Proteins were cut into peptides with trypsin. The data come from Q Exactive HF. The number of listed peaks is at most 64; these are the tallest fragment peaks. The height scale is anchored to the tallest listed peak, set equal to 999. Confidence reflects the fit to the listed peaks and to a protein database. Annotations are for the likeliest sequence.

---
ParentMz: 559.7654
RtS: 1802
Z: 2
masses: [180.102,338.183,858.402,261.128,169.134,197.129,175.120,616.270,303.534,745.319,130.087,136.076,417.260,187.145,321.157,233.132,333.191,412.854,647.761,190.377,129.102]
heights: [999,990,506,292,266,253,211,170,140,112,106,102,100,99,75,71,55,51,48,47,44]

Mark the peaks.
y_1 175.120
y_2 338.183
y_4 616.270
y_5 745.319
y_6 858.402
b_2 261.128
y_2-NH3 321.157
b_2-CH4SO 197.129
a_2 233.132
immonium Y 136.076

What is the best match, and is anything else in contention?
1. LM(ox)LEYDYR (prob. 99%)